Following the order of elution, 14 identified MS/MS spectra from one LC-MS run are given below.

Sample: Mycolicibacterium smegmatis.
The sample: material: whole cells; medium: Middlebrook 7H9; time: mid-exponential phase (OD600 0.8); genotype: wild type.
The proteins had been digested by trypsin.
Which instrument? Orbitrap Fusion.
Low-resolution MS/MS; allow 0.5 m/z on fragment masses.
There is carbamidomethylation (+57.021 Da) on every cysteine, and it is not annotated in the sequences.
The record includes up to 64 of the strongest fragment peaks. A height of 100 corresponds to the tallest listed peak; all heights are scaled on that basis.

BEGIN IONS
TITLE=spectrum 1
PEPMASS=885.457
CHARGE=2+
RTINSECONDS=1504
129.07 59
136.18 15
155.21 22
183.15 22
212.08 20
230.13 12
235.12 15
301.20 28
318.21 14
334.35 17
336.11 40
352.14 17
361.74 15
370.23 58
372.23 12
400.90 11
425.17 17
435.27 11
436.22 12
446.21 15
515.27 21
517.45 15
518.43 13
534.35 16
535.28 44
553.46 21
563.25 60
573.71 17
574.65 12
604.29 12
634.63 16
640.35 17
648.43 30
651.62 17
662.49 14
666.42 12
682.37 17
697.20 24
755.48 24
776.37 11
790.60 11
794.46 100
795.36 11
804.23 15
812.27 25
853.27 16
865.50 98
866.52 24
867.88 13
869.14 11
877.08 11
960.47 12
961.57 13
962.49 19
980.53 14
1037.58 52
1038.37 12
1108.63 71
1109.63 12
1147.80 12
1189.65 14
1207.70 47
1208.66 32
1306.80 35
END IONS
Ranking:
1) KTAYVVAGDAPGSKYDK, almost certain
Backbone bonds with an ion: 12 of 16; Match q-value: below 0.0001
Explained peaks:
| m/z | ion |
|---|---|
| 425.17 | y3 |
| 553.46 | y4 |
| 640.35 | y5 |
| 794.46 | y7 |
| 865.50 | y8 |
| 980.53 | y9 |
| 1037.58 | y10 |
| 1108.63 | y11 |
| 1207.70 | y12 |
| 604.29 | y12(2+) |
| 1306.80 | y13 |
| 230.13 | b2 |
| 301.20 | b3 |
| 563.25 | b5 |
| 662.49 | b6 |
| 790.60 | b8 |
| 129.07 | y1-H2O |
| 962.49 | y9-H2O |
| 446.21 | b4-H2O |
| 436.22 | a4 |
| 535.28 | a5 or y4-H2O |
| 1189.65 | y12-H2O or a13 |
| 136.18 | immonium Y |
| 795.36 | y7 isotope |
| 866.52 | y8 isotope |
| 1109.63 | y11 isotope |
| 1208.66 | y12 isotope |

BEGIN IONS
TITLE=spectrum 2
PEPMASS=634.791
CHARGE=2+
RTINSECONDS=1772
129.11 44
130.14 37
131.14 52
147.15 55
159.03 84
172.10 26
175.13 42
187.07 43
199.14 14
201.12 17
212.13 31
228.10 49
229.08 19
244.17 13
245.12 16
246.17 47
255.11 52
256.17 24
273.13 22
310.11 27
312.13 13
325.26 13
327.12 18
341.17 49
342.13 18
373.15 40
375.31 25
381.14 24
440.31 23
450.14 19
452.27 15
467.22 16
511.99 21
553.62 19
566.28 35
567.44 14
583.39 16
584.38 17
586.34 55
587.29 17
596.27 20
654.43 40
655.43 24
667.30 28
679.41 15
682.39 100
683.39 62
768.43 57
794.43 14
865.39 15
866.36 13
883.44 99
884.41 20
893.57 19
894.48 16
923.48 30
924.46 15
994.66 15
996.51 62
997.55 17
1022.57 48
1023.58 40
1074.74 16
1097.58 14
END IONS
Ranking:
1) NGTIDTAEYER, almost certain
Backbone bonds with an ion: 8 of 10; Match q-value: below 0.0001
Explained peaks:
| m/z | ion |
|---|---|
| 175.13 | y1 |
| 467.22 | y3 |
| 596.27 | y4 |
| 667.30 | y5 |
| 768.43 | y6 |
| 883.44 | y7 |
| 996.51 | y8 |
| 1097.58 | y9 |
| 172.10 | b2 |
| 273.13 | b3 |
| 865.39 | y7-H2O |
| 255.11 | b3-H2O |
| 584.38 | b6-H2O |
| 245.12 | a3 |
| 884.41 | y7 isotope |
| 997.55 | y8 isotope |

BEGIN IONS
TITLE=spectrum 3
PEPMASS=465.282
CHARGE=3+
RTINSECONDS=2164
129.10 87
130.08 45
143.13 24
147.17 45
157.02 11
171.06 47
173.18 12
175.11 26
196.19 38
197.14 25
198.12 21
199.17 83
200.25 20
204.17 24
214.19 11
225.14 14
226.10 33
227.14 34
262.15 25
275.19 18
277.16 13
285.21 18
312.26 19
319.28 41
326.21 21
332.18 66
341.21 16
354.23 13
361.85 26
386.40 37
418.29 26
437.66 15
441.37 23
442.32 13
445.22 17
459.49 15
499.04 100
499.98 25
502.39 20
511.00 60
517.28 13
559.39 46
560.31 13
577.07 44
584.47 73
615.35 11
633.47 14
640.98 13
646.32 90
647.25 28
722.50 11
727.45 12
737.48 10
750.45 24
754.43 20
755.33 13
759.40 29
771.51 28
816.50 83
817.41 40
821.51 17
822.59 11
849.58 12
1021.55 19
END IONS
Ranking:
1) LIFHRPIVVGDK, almost certain
Backbone bonds with an ion: 9 of 11; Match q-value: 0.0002
Explained peaks:
| m/z | ion |
|---|---|
| 147.17 | y1 |
| 262.15 | y2 |
| 319.28 | y3 |
| 418.29 | y4 |
| 517.28 | y5 |
| 727.45 | y7 |
| 511.00 | y9(2+) |
| 341.21 | y9(3+) |
| 584.47 | y10(2+) |
| 640.98 | y11(2+) |
| 227.14 | b2 |
| 129.10 | y1-H2O |
| 199.17 | a2 |
| 459.49 | precursor-H2O(3+) |

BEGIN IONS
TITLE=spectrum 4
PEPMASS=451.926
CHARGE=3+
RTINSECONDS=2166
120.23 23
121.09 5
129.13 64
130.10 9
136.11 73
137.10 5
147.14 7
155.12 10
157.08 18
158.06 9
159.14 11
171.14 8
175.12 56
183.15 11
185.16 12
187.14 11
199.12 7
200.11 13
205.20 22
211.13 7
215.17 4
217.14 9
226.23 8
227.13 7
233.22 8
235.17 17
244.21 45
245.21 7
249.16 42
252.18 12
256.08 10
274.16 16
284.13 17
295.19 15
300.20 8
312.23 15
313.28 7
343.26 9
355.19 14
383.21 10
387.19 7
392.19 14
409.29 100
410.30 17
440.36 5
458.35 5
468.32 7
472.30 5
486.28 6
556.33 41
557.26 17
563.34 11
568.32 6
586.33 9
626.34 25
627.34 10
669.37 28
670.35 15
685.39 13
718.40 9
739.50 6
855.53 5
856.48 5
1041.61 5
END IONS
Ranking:
1) AKLGESVLFPHR, almost certain
Backbone bonds with an ion: 9 of 11; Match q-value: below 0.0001
Explained peaks:
| m/z | ion |
|---|---|
| 175.12 | y1 |
| 312.23 | y2 |
| 409.29 | y3 |
| 205.20 | y3(2+) |
| 556.33 | y4 |
| 669.37 | y5 |
| 855.53 | y7 |
| 1041.61 | y9 |
| 200.11 | b2 |
| 586.33 | b6 |
| 685.39 | b7 |
| 343.26 | b7(2+) |
| 392.19 | y3-NH3 |
| 183.15 | b2-NH3 |
| 568.32 | b6-H2O |
| 157.08 | y1-H2O or b3(2+) |
| 295.19 | b3-H2O or y2-NH3 |
| 120.23 | immonium F |
| 410.30 | y3 isotope |
| 557.26 | y4 isotope |
| 670.35 | y5 isotope |

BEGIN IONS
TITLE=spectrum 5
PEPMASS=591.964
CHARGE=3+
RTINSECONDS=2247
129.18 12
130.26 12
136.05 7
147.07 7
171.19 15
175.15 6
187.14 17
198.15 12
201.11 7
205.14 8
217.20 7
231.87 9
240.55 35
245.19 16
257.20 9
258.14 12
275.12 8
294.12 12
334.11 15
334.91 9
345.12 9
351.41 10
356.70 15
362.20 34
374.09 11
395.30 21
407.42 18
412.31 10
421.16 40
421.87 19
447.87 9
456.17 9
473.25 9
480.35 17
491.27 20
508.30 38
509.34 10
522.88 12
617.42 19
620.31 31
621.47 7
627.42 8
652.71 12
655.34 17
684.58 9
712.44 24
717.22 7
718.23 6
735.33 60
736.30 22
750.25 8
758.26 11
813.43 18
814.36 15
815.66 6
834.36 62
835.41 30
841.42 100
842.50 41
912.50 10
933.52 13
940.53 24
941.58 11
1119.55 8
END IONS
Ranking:
1) RHTIFGEVVDEESQK, almost certain
Backbone bonds with an ion: 13 of 14; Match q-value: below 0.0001
Explained peaks:
| m/z | ion |
|---|---|
| 147.07 | y1 |
| 275.12 | y2 |
| 362.20 | y3 |
| 491.27 | y4 |
| 620.31 | y5 |
| 735.33 | y6 |
| 834.36 | y7 |
| 933.52 | y8 |
| 1119.55 | y10 |
| 294.12 | b2 |
| 395.30 | b3 |
| 198.15 | b3(2+) |
| 508.30 | b4 |
| 655.34 | b5 |
| 712.44 | b6 |
| 356.70 | b6(2+) |
| 841.42 | b7 |
| 421.16 | b7(2+) |
| 940.53 | b8 |
| 750.25 | b13(2+) |
| 257.20 | y2-H2O |
| 258.14 | y2-NH3 |
| 473.25 | y4-H2O |
| 717.22 | y6-H2O |
| 522.88 | y9-H2O(2+) |
| 412.31 | b7-H2O(2+) |
| 480.35 | a4 |
| 627.42 | a5 |
| 129.18 | a1 or y1-H2O |
| 509.34 | b4 isotope |
| 621.47 | y5 isotope |
| 736.30 | y6 isotope |
| 835.41 | y7 isotope |
| 842.50 | b7 isotope |
| 941.58 | b8 isotope |

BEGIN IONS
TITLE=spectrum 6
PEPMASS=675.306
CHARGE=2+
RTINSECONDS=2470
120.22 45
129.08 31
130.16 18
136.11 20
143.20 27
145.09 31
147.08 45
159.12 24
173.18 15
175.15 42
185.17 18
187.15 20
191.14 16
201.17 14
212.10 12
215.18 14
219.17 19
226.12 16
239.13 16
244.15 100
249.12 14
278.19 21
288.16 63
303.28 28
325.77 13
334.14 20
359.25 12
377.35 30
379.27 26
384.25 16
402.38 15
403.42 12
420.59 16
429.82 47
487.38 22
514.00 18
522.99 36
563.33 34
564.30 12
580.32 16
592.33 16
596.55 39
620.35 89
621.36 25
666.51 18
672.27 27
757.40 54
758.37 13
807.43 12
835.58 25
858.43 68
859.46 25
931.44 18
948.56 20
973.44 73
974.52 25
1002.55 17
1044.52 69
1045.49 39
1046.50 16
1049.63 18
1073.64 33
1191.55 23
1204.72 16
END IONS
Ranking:
1) GTFADTHGWMAR, almost certain
Backbone bonds with an ion: 8 of 11; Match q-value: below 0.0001
Explained peaks:
| m/z | ion |
|---|---|
| 175.15 | y1 |
| 563.33 | y4 |
| 620.35 | y5 |
| 757.40 | y6 |
| 379.27 | y6(2+) |
| 858.43 | y7 |
| 429.82 | y7(2+) |
| 973.44 | y8 |
| 1044.52 | y9 |
| 522.99 | y9(2+) |
| 1191.55 | y10 |
| 596.55 | y10(2+) |
| 288.16 | b3-H2O |
| 278.19 | a3 |
| 359.25 | b4-H2O or y3-H2O |
| 377.35 | y3 or b4 |
| 487.38 | y8(2+) or b9(2+) |
| 666.51 | precursor-H2O(2+) |
| 120.22 | immonium F |
| 564.30 | y4 isotope |
| 621.36 | y5 isotope |
| 758.37 | y6 isotope |
| 859.46 | y7 isotope |
| 974.52 | y8 isotope |
| 1045.49 | y9 isotope |

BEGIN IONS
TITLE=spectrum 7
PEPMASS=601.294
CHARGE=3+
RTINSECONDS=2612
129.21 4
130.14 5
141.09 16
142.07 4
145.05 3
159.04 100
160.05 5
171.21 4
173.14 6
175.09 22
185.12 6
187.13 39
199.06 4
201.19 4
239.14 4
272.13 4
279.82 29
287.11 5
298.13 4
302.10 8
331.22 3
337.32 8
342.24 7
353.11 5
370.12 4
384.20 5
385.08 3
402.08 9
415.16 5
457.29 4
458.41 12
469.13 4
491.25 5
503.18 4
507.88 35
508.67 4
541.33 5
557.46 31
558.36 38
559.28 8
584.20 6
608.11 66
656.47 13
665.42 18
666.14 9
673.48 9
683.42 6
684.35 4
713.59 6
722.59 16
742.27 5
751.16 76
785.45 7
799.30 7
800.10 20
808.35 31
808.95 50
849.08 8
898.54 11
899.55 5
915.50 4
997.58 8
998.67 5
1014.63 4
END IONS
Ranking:
1) DADGNDTVVLEDGGIRR, almost certain
Backbone bonds with an ion: 13 of 16; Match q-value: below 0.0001
Explained peaks:
| m/z | ion |
|---|---|
| 175.09 | y1 |
| 331.22 | y2 |
| 558.36 | y5 |
| 279.82 | y5(2+) |
| 673.48 | y6 |
| 402.08 | y7(2+) |
| 915.50 | y8 |
| 458.41 | y8(2+) |
| 1014.63 | y9 |
| 507.88 | y9(2+) |
| 557.46 | y10(2+) |
| 608.11 | y11(2+) |
| 665.42 | y12(2+) |
| 722.59 | y13(2+) |
| 751.16 | y14(2+) |
| 808.35 | y15(2+) |
| 187.13 | b2 |
| 302.10 | b3 |
| 541.33 | y5-NH3 |
| 785.45 | y7-NH3 |
| 898.54 | y8-NH3 |
| 997.58 | y9-NH3 |
| 159.04 | a2 |
| 656.47 | y12-H2O(2+) or y6-NH3 |
| 559.28 | y5 isotope |
| 899.55 | y8-NH3 isotope |
| 998.67 | y9-NH3 isotope |

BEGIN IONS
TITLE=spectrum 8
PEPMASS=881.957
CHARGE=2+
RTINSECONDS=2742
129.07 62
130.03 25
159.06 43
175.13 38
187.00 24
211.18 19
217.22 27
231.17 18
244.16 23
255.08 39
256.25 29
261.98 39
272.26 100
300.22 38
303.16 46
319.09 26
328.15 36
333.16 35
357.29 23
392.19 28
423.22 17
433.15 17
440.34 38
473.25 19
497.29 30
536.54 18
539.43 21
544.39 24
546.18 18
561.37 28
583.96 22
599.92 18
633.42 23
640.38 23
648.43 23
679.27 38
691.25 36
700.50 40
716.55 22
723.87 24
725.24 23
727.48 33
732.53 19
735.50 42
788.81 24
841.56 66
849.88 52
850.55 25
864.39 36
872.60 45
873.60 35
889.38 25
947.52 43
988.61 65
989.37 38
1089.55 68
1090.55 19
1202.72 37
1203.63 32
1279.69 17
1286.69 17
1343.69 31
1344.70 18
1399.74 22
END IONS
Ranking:
1) WLGGM(ox)LTNFSTVHKR, almost certain
Backbone bonds with an ion: 12 of 14; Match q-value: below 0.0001
Explained peaks:
| m/z | ion |
|---|---|
| 175.13 | y1 |
| 303.16 | y2 |
| 440.34 | y3 |
| 539.43 | y4 |
| 640.38 | y5 |
| 727.48 | y6 |
| 988.61 | y8 |
| 1089.55 | y9 |
| 1202.72 | y10 |
| 732.53 | y13(2+) |
| 300.22 | b2 |
| 357.29 | b3 |
| 561.37 | b5 |
| 889.38 | b8 |
| 423.22 | y3-NH3 |
| 536.54 | y9-H2O(2+) |
| 272.26 | a2 |
| 1090.55 | y9 isotope |
| 1203.63 | y10 isotope |

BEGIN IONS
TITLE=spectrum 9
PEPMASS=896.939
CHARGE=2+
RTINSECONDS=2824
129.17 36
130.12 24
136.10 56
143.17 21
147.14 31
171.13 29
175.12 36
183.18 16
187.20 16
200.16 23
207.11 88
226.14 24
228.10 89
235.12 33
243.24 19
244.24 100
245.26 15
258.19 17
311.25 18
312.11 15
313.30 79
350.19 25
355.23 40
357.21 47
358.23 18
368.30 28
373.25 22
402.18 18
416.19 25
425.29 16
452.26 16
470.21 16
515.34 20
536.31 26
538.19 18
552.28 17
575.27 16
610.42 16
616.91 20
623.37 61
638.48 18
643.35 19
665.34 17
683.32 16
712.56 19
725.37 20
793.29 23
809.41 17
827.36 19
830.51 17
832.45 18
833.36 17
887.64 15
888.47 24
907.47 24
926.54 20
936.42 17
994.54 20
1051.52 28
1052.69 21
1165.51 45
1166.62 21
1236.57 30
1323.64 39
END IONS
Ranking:
1) IGGLESANGSGNISYEPK, almost certain
Backbone bonds with an ion: 13 of 17; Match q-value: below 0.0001
Explained peaks:
| m/z | ion |
|---|---|
| 147.14 | y1 |
| 244.24 | y2 |
| 373.25 | y3 |
| 536.31 | y4 |
| 623.37 | y5 |
| 907.47 | y8 |
| 994.54 | y9 |
| 1051.52 | y10 |
| 1165.51 | y11 |
| 1236.57 | y12 |
| 1323.64 | y13 |
| 171.13 | b2 |
| 228.10 | b3 |
| 470.21 | b5 |
| 129.17 | y1-H2O |
| 226.14 | y2-H2O |
| 355.23 | y3-H2O |
| 832.45 | y7-H2O |
| 452.26 | b5-H2O |
| 610.42 | b7-H2O |
| 725.37 | b8-NH3 |
| 926.54 | b11-NH3 |
| 143.17 | a2 |
| 200.16 | a3 |
| 136.10 | immonium Y |
| 1052.69 | y10 isotope |
| 1166.62 | y11 isotope |

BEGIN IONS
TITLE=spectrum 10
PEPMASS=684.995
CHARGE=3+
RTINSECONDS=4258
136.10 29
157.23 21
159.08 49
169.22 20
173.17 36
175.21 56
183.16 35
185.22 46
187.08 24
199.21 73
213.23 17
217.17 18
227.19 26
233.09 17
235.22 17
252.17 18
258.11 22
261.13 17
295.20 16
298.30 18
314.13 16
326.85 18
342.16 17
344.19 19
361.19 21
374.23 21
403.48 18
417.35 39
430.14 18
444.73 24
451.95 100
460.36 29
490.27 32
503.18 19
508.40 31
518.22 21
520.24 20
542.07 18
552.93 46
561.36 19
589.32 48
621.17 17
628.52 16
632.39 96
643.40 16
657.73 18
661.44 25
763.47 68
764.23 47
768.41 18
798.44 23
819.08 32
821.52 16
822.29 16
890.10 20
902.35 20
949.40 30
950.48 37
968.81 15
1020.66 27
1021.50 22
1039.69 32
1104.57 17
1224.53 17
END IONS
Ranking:
1) HEGGHAPFSLAWMTAVGER, almost certain
Backbone bonds with an ion: 10 of 18; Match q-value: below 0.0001
Explained peaks:
| m/z | ion |
|---|---|
| 175.21 | y1 |
| 361.19 | y3 |
| 460.36 | y4 |
| 632.39 | y6 |
| 763.47 | y7 |
| 949.40 | y8 |
| 1020.66 | y9 |
| 768.41 | y14(2+) |
| 518.22 | b5 |
| 589.32 | b6 |
| 295.20 | b6(2+) |
| 417.35 | b8(2+) |
| 1104.57 | b11 |
| 552.93 | b11(2+) |
| 157.23 | y1-H2O |
| 451.95 | b9-H2O(2+) |
| 490.27 | a5 |
| 561.36 | a6 |
| 508.40 | b14(3+) or b10-H2O(2+) |
| 159.08 | immonium W |
| 1021.50 | y9 isotope |

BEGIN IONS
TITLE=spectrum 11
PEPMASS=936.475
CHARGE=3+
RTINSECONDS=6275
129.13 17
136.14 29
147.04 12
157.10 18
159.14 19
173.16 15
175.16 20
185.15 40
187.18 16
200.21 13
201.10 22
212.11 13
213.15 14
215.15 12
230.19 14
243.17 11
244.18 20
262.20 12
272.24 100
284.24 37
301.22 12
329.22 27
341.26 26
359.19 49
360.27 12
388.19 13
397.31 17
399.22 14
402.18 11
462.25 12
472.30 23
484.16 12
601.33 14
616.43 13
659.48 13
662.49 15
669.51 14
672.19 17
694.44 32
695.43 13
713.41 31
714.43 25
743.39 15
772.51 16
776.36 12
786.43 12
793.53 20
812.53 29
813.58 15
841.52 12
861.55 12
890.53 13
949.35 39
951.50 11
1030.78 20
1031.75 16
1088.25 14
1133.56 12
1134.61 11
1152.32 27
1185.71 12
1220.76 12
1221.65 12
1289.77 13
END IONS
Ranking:
1) AIVLTGQGSVFSAGADLSGDAFAAELPDK, highly likely
Backbone bonds with an ion: 11 of 28; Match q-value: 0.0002
Explained peaks:
| m/z | ion |
|---|---|
| 147.04 | y1 |
| 262.20 | y2 |
| 359.19 | y3 |
| 472.30 | y4 |
| 601.33 | y5 |
| 301.22 | y5(2+) |
| 743.39 | y7 |
| 890.53 | y8 |
| 1133.56 | y11 |
| 185.15 | b2 |
| 284.24 | b3 |
| 397.31 | b4 |
| 129.13 | y1-H2O |
| 244.18 | y2-H2O |
| 157.10 | a2 |
| 360.27 | y3 isotope |

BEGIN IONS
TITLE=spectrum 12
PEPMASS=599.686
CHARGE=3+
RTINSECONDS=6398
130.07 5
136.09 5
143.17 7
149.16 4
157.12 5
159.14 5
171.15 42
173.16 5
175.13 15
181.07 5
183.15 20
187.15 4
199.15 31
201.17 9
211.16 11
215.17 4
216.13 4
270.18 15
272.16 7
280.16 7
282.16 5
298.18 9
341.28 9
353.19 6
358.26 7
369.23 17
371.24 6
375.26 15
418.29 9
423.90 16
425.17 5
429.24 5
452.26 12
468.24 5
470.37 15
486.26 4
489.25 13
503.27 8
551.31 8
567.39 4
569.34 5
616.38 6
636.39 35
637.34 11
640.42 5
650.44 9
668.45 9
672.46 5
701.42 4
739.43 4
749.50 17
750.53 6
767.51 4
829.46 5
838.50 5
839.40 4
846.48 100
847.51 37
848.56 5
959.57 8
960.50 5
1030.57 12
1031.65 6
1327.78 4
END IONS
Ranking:
1) VVAVTPTVALPLFAGWR, almost certain
Backbone bonds with an ion: 13 of 16; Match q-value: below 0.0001
Explained peaks:
| m/z | ion |
|---|---|
| 175.13 | y1 |
| 418.29 | y3 |
| 489.25 | y4 |
| 636.39 | y5 |
| 846.48 | y7 |
| 423.90 | y7(2+) |
| 959.57 | y8 |
| 1030.57 | y9 |
| 1327.78 | y12 |
| 199.15 | b2 |
| 270.18 | b3 |
| 369.23 | b4 |
| 470.37 | b5 |
| 567.39 | b6 |
| 668.45 | b7 |
| 767.51 | b8 |
| 838.50 | b9 |
| 157.12 | y1-H2O |
| 829.46 | y7-NH3 |
| 452.26 | b5-H2O |
| 650.44 | b7-H2O |
| 171.15 | a2 |
| 341.28 | a4 |
| 640.42 | a7 |
| 375.26 | y6(2+) or b8-H2O(2+) |
| 749.50 | y6 or b8-H2O |
| 159.14 | immonium W |
| 637.34 | y5 isotope |
| 847.51 | y7 isotope |
| 960.50 | y8 isotope |
| 1031.65 | y9 isotope |

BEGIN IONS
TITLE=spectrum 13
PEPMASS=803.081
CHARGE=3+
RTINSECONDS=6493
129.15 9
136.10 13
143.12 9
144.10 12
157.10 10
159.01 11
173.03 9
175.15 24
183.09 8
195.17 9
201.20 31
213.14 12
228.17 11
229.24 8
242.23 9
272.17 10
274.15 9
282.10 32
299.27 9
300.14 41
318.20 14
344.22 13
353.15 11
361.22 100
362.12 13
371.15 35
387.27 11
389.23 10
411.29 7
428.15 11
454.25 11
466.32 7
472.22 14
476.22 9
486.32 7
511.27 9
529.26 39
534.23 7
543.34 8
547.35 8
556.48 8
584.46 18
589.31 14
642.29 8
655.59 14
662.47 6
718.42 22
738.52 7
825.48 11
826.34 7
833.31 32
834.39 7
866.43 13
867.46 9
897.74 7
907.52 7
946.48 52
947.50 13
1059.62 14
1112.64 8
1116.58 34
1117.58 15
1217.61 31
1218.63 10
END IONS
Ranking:
1) DLQEEFGLSYLFVAHDLGVVR, highly likely
Backbone bonds with an ion: 7 of 20; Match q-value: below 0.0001
Explained peaks:
| m/z | ion |
|---|---|
| 175.15 | y1 |
| 274.15 | y2 |
| 543.34 | y5 |
| 272.17 | y5(2+) |
| 866.43 | y8 |
| 1112.64 | y10 |
| 738.52 | y13(2+) |
| 486.32 | b4 |
| 157.10 | y1-H2O |
| 201.20 | a2 |
| 136.10 | immonium Y |
| 867.46 | y8 isotope |

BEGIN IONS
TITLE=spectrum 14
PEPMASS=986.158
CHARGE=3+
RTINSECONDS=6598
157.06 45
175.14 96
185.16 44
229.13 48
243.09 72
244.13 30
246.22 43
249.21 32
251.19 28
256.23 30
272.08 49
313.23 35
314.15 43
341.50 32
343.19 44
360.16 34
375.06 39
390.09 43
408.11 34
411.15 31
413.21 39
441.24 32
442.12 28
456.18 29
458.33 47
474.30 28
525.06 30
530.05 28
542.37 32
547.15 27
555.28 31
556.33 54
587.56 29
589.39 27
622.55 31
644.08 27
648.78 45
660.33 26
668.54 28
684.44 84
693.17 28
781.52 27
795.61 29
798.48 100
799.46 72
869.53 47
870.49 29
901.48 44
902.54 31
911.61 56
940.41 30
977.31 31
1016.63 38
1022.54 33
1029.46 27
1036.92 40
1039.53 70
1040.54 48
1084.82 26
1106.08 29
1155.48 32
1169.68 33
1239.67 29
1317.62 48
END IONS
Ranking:
1) EFMLDEPASLAGVDEALEQINPLVEAR, highly likely
Backbone bonds with an ion: 9 of 26; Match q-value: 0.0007
Explained peaks:
| m/z | ion |
|---|---|
| 175.14 | y1 |
| 246.22 | y2 |
| 474.30 | y4 |
| 587.56 | y5 |
| 684.44 | y6 |
| 798.48 | y7 |
| 911.61 | y8 |
| 1039.53 | y9 |
| 408.11 | b3 |
| 781.52 | y7-NH3 |
| 249.21 | a2 |
| 456.18 | y8(2+) or y4-H2O |
| 1040.54 | y9 isotope |